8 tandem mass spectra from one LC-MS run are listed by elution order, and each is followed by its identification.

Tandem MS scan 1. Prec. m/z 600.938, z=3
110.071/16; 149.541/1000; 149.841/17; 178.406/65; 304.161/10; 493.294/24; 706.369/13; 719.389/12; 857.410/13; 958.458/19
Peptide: [TMTpro]-TSPEM[Oxidation]SNSNNDER
Reliability: fairly high
Runners-up: none found
Elemental formula: C63[13C]7H114N20[15N]2O31S; Explained intensity: 4%; Bond coverage: 3 of 12; Protein: Telomere-associated protein RIF1 (RIF1, Q5UIP0); Protein positions: 1161-1173
Labelled peaks:
m/z 304.161: y(2)
m/z 493.294: b(2)
m/z 719.389: b(4)

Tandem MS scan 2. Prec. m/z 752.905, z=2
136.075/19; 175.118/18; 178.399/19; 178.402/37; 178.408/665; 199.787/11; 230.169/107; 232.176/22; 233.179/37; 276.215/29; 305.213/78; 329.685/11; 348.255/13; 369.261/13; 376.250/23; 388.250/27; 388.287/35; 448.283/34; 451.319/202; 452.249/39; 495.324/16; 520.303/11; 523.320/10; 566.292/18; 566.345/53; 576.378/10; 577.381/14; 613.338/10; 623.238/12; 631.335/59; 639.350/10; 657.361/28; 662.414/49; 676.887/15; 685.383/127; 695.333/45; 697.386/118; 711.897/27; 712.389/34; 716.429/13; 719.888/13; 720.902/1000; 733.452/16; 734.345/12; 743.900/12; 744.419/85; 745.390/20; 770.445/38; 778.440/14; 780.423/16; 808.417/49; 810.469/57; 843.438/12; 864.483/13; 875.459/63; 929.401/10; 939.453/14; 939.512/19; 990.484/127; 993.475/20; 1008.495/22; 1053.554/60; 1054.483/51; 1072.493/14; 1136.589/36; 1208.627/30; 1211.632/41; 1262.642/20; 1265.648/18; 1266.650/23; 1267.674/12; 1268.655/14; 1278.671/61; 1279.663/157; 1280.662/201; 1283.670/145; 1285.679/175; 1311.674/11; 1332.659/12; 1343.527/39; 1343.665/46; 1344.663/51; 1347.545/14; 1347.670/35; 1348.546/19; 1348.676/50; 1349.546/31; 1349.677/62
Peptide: [TMTpro]-M[Oxidation]NEIMDK[TMTpro]
Reliability: fairly high
Runners-up: none found
Elemental formula: C51[13C]14H111N11[15N]4O20S2; Explained intensity: 42%; Bond coverage: 6 of 6; Protein: BRCA2 and CDKN1A-interacting protein (BCCIP, Q9P287); Protein positions: 301-307
Labelled peaks:
m/z 305.213: tag ion
m/z 451.319: y(1)
m/z 452.249: b(1)
m/z 566.292: b(2)
m/z 566.345: y(2)
m/z 631.335: b(3)-CH4SO
m/z 695.333: b(3)
m/z 697.386: y(3)
m/z 720.902: prec-CH4SO^2+
m/z 743.900: prec-H2O^2+
m/z 744.419: b(4)-CH4SO
m/z 780.423: a(4)
m/z 808.417: b(4)
m/z 810.469: y(4)
m/z 875.459: b(5)-CH4SO
m/z 939.453: b(5)
m/z 939.512: y(5)
m/z 990.484: b(6)-CH4SO
m/z 1053.554: y(6)
m/z 1054.483: b(6)

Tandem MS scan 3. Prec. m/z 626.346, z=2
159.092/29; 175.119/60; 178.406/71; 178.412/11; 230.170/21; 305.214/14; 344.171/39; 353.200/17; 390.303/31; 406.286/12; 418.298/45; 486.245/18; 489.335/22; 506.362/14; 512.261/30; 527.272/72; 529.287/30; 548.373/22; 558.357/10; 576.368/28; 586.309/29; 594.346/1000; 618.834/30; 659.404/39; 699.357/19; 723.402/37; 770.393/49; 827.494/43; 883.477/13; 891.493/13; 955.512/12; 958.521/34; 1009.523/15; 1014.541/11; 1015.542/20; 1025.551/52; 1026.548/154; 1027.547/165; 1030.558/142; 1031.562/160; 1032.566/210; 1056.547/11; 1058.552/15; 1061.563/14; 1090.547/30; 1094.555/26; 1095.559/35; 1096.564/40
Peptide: [TMTpro]-LASM[Oxidation]PAWR
Reliability: fairly high
Runners-up: none found
Elemental formula: C50[13C]7H91N13[15N]2O14S; Explained intensity: 52%; Bond coverage: 6 of 7; Protein: Espin (ESPN, B1AK53); Protein positions: 783-790
Labelled peaks:
m/z 159.092: W immonium
m/z 175.119: y(1)
m/z 305.214: tag ion
m/z 344.171: y(2)-NH3
m/z 390.303: a(1)
m/z 418.298: b(1)
m/z 489.335: b(2)
m/z 512.261: y(4)-NH3
m/z 529.287: y(4)
m/z 548.373: a(3)
m/z 558.357: b(3)-H2O
m/z 576.368: b(3)
m/z 594.346: prec-CH4SO^2+
m/z 659.404: b(4)-CH4SO
m/z 699.357: y(6)-CH4SO
m/z 723.402: b(4)
m/z 770.393: y(7)-CH4SO
m/z 827.494: b(6)-CH4SO
m/z 891.493: b(6)

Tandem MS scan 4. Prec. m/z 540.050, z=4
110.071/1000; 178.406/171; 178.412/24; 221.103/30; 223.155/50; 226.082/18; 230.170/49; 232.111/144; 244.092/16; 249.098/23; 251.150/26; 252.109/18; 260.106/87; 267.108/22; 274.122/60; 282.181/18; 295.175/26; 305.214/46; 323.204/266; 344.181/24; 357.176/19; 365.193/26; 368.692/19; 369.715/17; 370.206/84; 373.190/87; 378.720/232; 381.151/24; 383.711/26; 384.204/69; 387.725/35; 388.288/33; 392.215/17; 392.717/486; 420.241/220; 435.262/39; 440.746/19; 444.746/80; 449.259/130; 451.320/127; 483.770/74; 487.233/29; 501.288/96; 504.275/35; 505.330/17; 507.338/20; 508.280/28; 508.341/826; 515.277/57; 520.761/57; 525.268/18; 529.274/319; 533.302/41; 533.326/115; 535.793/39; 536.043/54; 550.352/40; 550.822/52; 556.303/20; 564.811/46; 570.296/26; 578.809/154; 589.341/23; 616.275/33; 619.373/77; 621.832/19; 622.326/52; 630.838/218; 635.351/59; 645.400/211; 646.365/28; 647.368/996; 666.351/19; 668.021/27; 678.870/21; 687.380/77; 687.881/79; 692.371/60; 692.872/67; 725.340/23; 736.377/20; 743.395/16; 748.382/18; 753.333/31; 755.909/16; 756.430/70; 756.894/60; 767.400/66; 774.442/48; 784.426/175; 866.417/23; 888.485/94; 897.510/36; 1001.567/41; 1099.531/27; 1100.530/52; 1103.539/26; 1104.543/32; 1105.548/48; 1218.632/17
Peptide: [TMTpro]-DLNHIC[Carbamidomethyl]VINEHGK[TMTpro]
Reliability: high
Runners-up: none found
Elemental formula: C81[13C]14H155N23[15N]4O27S; Explained intensity: 85%; Bond coverage: 12 of 12; Protein: Phosphoribosyltransferase domain-containing protein 1 (PRTFDC1, Q9NRG1); Protein positions: 208-220
Labelled peaks:
m/z 110.071: H immonium
m/z 223.155: internal-HI-CO
m/z 226.082: internal-NE-H2O
m/z 232.111: internal-C[Carbamidomethyl]V-CO
m/z 244.092: internal-NE
m/z 249.098: internal-EH-H2O
m/z 251.150: internal-HI
m/z 252.109: internal-NH
m/z 260.106: internal-C[Carbamidomethyl]V
m/z 267.108: internal-EH
m/z 274.122: internal-IC[Carbamidomethyl]
m/z 305.214: tag ion
m/z 323.204: y(3)^2+
m/z 357.176: internal-INE
m/z 365.193: internal-LNH
m/z 373.190: internal-IC[Carbamidomethyl]V
m/z 378.720: y(4)-H2O^2+
m/z 381.151: internal-NEH
m/z 383.711: b(4)-H2O^2+
m/z 384.204: b(4)-NH3^2+
m/z 387.725: y(4)^2+
m/z 392.717: b(4)^2+
m/z 420.241: b(1)
m/z 440.746: b(5)-NH3^2+
m/z 444.746: y(5)^2+
m/z 449.259: b(5)^2+
m/z 451.320: y(1)
m/z 487.233: internal-C[Carbamidomethyl]VIN
m/z 501.288: y(6)^2+
m/z 504.275: y(10)^3+
m/z 505.330: a(2)
m/z 508.341: y(2)
m/z 520.761: b(6)-NH3^2+
m/z 529.274: b(6)^2+
m/z 533.326: b(2)
m/z 535.793: prec-NH3^4+
m/z 536.043: prec-NH3^4+ iso1
m/z 550.822: y(7)^2+
m/z 570.296: b(7)-NH3^2+
m/z 578.809: b(7)^2+
m/z 619.373: a(3)
m/z 621.832: y(8)-H2O^2+
m/z 622.326: y(8)-NH3^2+
m/z 630.838: y(8)^2+
m/z 635.351: b(8)^2+
m/z 645.400: y(3)
m/z 647.368: b(3)
m/z 678.870: y(9)-NH3^2+
m/z 687.380: y(9)^2+
m/z 687.881: y(9)^2+ iso1
m/z 692.371: b(9)^2+
m/z 692.872: b(9)^2+ iso1
m/z 748.382: b(10)-NH3^2+
m/z 755.909: y(10)^2+
m/z 756.430: y(4)-H2O
m/z 756.894: b(10)^2+
m/z 767.400: b(4)-NH3
m/z 774.442: y(4)
m/z 784.426: b(4)
m/z 888.485: y(5)
m/z 897.510: b(5)
m/z 1001.567: y(6)

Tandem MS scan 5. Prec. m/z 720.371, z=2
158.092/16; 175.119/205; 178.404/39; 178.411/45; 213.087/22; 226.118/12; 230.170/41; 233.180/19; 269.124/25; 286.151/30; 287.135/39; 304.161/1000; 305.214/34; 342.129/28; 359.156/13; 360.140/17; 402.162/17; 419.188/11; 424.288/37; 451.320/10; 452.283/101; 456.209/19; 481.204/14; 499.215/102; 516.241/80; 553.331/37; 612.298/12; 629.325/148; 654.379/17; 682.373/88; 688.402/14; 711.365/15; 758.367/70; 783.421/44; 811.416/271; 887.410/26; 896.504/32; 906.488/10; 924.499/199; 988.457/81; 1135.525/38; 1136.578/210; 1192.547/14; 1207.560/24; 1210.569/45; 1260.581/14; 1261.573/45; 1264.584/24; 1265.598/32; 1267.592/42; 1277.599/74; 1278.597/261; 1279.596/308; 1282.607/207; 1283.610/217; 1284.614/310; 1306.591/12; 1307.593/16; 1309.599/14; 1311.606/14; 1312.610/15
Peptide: [TMTpro]-FTEELPDER
Reliability: high
Runners-up: none found
Elemental formula: C57[13C]7H99N13[15N]2O22; Explained intensity: 60%; Bond coverage: 8 of 8; Protein: KH homology domain-containing protein 4 (KHDC4, Q7Z7F0); Protein positions: 464-472
Labelled peaks:
m/z 158.092: y(1)-NH3
m/z 175.119: y(1)
m/z 213.087: internal-PD
m/z 286.151: y(2)-H2O
m/z 287.135: y(2)-NH3
m/z 304.161: y(2)
m/z 305.214: tag ion
m/z 342.129: internal-PDE
m/z 360.140: internal-TEE
m/z 402.162: y(3)-NH3
m/z 419.188: y(3)
m/z 424.288: a(1)
m/z 452.283: b(1)
m/z 499.215: y(4)-NH3
m/z 516.241: y(4)
m/z 553.331: b(2)
m/z 612.298: y(5)-NH3
m/z 629.325: y(5)
m/z 654.379: a(3)
m/z 682.373: b(3)
m/z 711.365: prec-H2O^2+
m/z 758.367: y(6)
m/z 783.421: a(4)
m/z 811.416: b(4)
m/z 887.410: y(7)
m/z 896.504: a(5)
m/z 906.488: b(5)-H2O
m/z 924.499: b(5)
m/z 988.457: y(8)
m/z 1136.578: b(7)

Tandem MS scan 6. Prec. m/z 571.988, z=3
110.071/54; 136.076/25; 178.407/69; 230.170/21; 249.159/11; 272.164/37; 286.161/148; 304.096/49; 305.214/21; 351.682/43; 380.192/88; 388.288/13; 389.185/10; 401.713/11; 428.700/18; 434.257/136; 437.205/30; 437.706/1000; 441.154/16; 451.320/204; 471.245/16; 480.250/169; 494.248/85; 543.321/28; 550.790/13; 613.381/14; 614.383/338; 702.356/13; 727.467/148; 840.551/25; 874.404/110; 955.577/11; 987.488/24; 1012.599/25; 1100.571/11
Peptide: [TMTpro]-EHMGDILYK[TMTpro]
Reliability: high
Runners-up: none found
Elemental formula: C65[13C]14H126N14[15N]4O21S; Explained intensity: 87%; Bond coverage: 8 of 8; Protein: V-type proton ATPase catalytic subunit A (ATP6V1A, P38606); Protein positions: 572-580
Labelled peaks:
m/z 110.071: H immonium
m/z 136.076: Y immonium
m/z 286.161: b(2)^2+
m/z 304.096: internal-MGD
m/z 305.214: tag ion
m/z 351.682: b(3)^2+
m/z 380.192: b(4)^2+
m/z 428.700: b(5)-H2O^2+
m/z 434.257: b(1)
m/z 437.706: b(5)^2+
m/z 441.154: internal-HMGD
m/z 451.320: y(1)
m/z 494.248: b(6)^2+
m/z 543.321: a(2)
m/z 550.790: b(7)^2+
m/z 614.383: y(2)
m/z 702.356: b(3)
m/z 727.467: y(3)
m/z 840.551: y(4)
m/z 874.404: b(5)
m/z 955.577: y(5)
m/z 987.488: b(6)
m/z 1012.599: y(6)
m/z 1100.571: b(7)

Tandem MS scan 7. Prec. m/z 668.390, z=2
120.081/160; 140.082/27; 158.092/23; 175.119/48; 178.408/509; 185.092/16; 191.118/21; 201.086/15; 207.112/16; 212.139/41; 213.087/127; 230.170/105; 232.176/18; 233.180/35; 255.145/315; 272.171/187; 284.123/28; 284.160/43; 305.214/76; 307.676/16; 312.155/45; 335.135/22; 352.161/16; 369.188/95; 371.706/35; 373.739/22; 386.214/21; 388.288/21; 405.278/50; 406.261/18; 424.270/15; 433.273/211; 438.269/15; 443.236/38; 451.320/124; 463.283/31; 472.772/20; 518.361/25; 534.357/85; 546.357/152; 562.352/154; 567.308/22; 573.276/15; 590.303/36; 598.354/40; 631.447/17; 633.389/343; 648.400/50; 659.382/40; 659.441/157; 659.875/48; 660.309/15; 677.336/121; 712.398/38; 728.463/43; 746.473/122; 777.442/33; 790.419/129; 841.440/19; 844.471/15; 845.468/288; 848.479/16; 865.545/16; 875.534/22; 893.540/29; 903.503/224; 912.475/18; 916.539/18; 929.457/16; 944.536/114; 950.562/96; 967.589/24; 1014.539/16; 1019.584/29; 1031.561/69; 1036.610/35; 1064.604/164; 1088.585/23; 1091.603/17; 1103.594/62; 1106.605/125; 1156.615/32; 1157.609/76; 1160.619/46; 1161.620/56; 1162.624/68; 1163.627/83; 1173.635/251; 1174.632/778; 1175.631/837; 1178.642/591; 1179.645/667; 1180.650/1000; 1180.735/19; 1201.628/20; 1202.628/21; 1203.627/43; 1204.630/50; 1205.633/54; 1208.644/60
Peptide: [TMTpro]-QLLSFGNPR
Reliability: high
Runners-up: none found
Elemental formula: C54[13C]7H99N15[15N]2O16; Explained intensity: 26%; Bond coverage: 8 of 8; Protein: Tyrosine-protein kinase Fyn (FYN, P06241); Protein positions: 162-170
Labelled peaks:
m/z 120.081: F immonium
m/z 158.092: y(1)-NH3
m/z 175.119: y(1)
m/z 255.145: y(2)-NH3
m/z 272.171: y(2)
m/z 305.214: tag ion
m/z 369.188: y(3)-NH3
m/z 386.214: y(3)
m/z 405.278: a(1)
m/z 433.273: b(1)
m/z 443.236: y(4)
m/z 518.361: a(2)
m/z 546.357: b(2)
m/z 573.276: y(5)-NH3
m/z 590.303: y(5)
m/z 631.447: a(3)
m/z 659.382: prec-H2O^2+
m/z 659.441: b(3)
m/z 659.875: prec-NH3^2+
m/z 660.309: y(6)-NH3
m/z 677.336: y(6)
m/z 728.463: b(4)-H2O
m/z 746.473: b(4)
m/z 790.419: y(7)
m/z 865.545: a(5)
m/z 875.534: b(5)-H2O
m/z 893.540: b(5)
m/z 903.503: y(8)
m/z 950.562: b(6)
m/z 1036.610: a(7)
m/z 1064.604: b(7)

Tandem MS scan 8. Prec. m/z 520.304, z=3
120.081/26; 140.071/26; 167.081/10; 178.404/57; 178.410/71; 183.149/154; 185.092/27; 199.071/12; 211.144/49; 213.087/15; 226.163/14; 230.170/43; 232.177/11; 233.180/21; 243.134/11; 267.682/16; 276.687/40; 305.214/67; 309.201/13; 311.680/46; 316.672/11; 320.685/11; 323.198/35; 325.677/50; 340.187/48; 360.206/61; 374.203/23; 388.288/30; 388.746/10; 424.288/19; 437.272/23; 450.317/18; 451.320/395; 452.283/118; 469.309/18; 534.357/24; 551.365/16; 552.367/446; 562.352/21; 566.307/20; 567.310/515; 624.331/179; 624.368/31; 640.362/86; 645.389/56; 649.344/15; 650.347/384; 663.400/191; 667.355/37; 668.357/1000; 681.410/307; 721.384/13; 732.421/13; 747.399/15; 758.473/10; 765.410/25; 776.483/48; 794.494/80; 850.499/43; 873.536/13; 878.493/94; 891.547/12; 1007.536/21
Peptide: [TMTpro]-FDTPLETK[TMTpro]
Reliability: high
Runners-up: none found
Elemental formula: C59[13C]14H117N11[15N]4O21; Explained intensity: 81%; Bond coverage: 7 of 7; Protein: Lysosomal alpha-mannosidase (MAN2B1, O00754); Protein positions: 733-740
Labelled peaks:
m/z 120.081: F immonium
m/z 183.149: internal-PL-CO
m/z 211.144: internal-PL
m/z 226.163: y(1)^2+
m/z 243.134: internal-LE
m/z 267.682: y(2)-H2O^2+
m/z 276.687: y(2)^2+
m/z 305.214: tag ion
m/z 340.187: internal-PLE
m/z 388.746: y(4)-H2O^2+
m/z 424.288: a(1)
m/z 437.272: y(5)-H2O^2+
m/z 451.320: y(1)
m/z 452.283: b(1)
m/z 534.357: y(2)-H2O
m/z 552.367: y(2)
m/z 567.310: b(2)
m/z 640.362: a(3)
m/z 650.347: b(3)-H2O
m/z 663.400: y(3)-H2O
m/z 668.357: b(3)
m/z 681.410: y(3)
m/z 747.399: b(4)-H2O
m/z 765.410: b(4)
m/z 776.483: y(4)-H2O
m/z 794.494: y(4)
m/z 850.499: a(5)
m/z 873.536: y(5)-H2O
m/z 878.493: b(5)
m/z 891.547: y(5)
m/z 1007.536: b(6)

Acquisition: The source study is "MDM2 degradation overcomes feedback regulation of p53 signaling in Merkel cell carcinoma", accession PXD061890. This one is from Homo sapiens. Digestion was done with trypsin. For these measurements the instrument was Orbitrap Fusion Lumos and fragmentation was done by HCD.